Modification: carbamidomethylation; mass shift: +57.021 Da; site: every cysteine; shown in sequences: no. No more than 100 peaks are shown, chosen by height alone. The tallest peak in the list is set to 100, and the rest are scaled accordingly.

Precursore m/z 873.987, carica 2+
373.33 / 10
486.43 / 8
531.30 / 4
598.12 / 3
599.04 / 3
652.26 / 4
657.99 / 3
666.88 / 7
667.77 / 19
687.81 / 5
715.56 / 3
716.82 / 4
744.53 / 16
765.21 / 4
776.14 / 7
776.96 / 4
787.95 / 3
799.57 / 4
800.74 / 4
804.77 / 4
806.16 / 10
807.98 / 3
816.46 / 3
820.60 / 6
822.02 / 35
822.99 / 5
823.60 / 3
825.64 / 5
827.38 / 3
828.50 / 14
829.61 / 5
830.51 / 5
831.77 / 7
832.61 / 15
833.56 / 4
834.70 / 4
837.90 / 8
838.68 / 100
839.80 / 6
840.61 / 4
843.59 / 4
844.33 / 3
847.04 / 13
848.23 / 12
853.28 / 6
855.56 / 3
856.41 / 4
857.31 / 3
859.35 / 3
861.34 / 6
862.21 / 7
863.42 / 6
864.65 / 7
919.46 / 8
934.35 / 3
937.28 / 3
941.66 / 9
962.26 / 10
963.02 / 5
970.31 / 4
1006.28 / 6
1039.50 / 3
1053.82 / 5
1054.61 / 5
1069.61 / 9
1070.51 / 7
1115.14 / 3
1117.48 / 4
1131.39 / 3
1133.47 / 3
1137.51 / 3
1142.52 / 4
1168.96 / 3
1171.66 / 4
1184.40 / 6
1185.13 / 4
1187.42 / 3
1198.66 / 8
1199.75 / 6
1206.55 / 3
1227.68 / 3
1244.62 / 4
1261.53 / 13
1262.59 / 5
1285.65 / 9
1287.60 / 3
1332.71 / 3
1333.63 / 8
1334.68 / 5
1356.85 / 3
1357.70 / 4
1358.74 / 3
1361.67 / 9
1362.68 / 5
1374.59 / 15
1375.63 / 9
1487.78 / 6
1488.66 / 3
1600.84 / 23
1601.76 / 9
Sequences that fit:
1. TAAAAYEQIDNILLIK, probability 99%
PTMs: none
Chemical formula: C79H131N19O25
Calculated mass: 1745.9564 Da
Matched intensity: 29%
Bonds covered: 9 of 15
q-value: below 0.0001
Source protein: Probable cell division protein WhiA (whiA, A0AAC9QVG5)
Location: 241-256
Protein's organism: Eubacterium limosum
Precursor neutral mass: 1745.959 Da
Stretches of unproven order: T1-A5, D10-I12
Peak identities: y3 (373.33), y4 (486.43), b6-H2O (531.30), b8 (806.16), y7 (828.50), y7 M+1 (829.61), b9 (919.46), y8 (941.66), y9 (1069.61), y9 M+1 (1070.51), b11-NH3 (1131.39), y10 (1198.66), y10 M+1 (1199.75), b12-NH3 (1244.62), b12 (1261.53), b12 M+1 (1262.59), b13-NH3 (1357.70), b13-NH3 M+1 (1358.74), y11 (1361.67), y11 M+1 (1362.68), b13 (1374.59), b13 M+1 (1375.63), b14 (1487.78), b14 M+1 (1488.66), b15 (1600.84), b15 M+1 (1601.76)

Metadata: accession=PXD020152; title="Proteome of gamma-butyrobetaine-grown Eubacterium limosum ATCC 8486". Sample source (organism): Eubacterium limosum. Experimental condition: strain: ATCC 8486; genome: CP019962.1; material: cells; treatment: gamma-butyrobetaine as growth substrate; dose: 50 mM; medium: defined anaerobic low salt medium. The enzyme used for digestion was trypsin. Acquisition instrument: Orbitrap Fusion. Low-resolution MS/MS; allow 0.5 m/z on fragment masses.